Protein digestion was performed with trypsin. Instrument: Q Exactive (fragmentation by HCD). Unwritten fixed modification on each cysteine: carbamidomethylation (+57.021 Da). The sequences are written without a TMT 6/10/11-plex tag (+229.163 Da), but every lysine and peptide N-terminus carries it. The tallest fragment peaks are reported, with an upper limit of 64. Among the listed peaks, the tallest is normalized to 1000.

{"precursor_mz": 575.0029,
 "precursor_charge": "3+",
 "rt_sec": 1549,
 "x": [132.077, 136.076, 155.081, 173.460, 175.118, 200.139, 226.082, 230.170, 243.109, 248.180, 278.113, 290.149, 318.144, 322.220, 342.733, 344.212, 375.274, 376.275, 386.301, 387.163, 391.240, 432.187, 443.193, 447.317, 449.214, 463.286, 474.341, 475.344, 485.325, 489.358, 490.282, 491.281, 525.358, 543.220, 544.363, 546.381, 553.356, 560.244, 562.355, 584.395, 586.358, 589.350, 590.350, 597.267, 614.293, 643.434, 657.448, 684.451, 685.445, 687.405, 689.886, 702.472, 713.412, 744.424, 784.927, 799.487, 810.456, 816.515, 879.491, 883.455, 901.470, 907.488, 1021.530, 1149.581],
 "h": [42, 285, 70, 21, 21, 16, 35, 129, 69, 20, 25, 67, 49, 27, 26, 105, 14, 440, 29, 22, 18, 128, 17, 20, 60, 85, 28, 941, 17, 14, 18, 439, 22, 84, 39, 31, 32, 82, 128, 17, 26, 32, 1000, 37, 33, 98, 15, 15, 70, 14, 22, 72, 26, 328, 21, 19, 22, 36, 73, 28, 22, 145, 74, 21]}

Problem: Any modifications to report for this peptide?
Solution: The answer is no.

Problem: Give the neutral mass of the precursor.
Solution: Computed: 1721.987 Da. Method: (m/z − 1.00728) × 3.

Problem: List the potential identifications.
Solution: {"NFVPGYNQVVK": 0.99}

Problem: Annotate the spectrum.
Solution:
immonium Y 136.076
int(PG) 155.081
intact tag 230.170
int(NQ) 243.109
int(YN) 278.113
int(PGY) 318.144
b1 344.212
y1 376.275
int(PGYN) 432.187
a2 463.286
y2 475.344
b2 491.281
int(PGYNQ) 560.244
a3 562.355
b3 590.350
y4-NH3 685.445
b4 687.405
y4 702.472
b5 744.424
y5-NH3 799.487
y5 816.515
a6 879.491
b6 907.488
b7 1021.530
b8 1149.581

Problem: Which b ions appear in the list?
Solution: b1, b2, b3, b4, b5, b6, b7 and b8.

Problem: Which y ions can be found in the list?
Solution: y1, y2, y4 and y5.

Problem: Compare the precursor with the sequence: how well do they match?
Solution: The calculated m/z is 575.0030, so the error is -0.1 ppm.